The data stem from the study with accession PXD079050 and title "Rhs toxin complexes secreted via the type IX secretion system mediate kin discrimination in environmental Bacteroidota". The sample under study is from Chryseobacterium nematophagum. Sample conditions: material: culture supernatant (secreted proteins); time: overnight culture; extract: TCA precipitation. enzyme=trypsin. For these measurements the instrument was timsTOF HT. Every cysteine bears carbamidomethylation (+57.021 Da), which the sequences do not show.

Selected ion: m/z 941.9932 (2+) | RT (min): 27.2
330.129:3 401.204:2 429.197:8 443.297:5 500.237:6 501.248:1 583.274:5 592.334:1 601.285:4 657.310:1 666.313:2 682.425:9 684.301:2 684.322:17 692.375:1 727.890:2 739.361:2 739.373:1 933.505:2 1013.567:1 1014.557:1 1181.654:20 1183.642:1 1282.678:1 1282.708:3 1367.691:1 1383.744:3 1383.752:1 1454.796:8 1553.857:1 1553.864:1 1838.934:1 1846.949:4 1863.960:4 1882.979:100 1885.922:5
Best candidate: (fo)-TAEVATTPATTEPAAPAKK
Conf.: 0.35
Alternatives: anything else [0.65]
Measured neutral mass: 1881.972 Da
Peak labels: 330.129 b3; 401.204 a4; 429.197 b4; 443.297 y4; 500.237 b5; 583.274 b6-H2O; 601.285 b6; 682.425 y7; 684.322 b7-H2O; 692.375 y14++; 727.890 y15++; 1013.567 y10; 1181.654 y12; 1282.708 y13; 1383.744 y14; 1454.796 y15; 1553.857 y16; 1882.979 precursor